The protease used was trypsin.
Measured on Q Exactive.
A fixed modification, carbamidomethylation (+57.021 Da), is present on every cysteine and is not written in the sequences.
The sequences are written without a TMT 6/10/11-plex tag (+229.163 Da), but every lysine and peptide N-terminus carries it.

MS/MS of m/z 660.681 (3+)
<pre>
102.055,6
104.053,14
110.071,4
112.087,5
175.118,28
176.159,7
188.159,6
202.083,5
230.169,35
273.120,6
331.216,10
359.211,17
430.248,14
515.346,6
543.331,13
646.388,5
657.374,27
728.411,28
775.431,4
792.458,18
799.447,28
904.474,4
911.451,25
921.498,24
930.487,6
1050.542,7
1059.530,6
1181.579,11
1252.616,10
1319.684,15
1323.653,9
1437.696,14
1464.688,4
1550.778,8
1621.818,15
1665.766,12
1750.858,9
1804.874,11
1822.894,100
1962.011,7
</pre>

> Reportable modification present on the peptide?
None to report.

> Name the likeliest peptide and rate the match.
1) EALNAAMEEEMKR [99%]

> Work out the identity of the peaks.
immonium E at 102.06; immonium M at 104.05; immonium R-NH3 at 112.09; y1 at 175.12; cleaved tag at 230.17; a1 at 331.22; b1 at 359.21; b2 at 430.25; b3 at 543.33; y3-NH3 at 646.39; b4 at 657.37; b5 at 728.41; y4-NH3 at 775.43; y4 at 792.46; b6 at 799.45; y5-NH3 at 904.47; y5 at 921.50; b7 at 930.49; y6 at 1050.54; b8 at 1059.53; y7 at 1181.58; y8 at 1252.62; y9 at 1323.65; y10 at 1437.70; y11 at 1550.78; y12 at 1621.82

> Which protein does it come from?
Pyruvate dehydrogenase E1 component subunit beta (NEMVEDRAFT_v1g236978, A7S6S9), residues 41 to 53.

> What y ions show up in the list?
y1, y4, y5, y6, y7, y8, y9, y10, y11 and y12.

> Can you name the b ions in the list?
b1, b2, b3, b4, b5, b6, b7 and b8.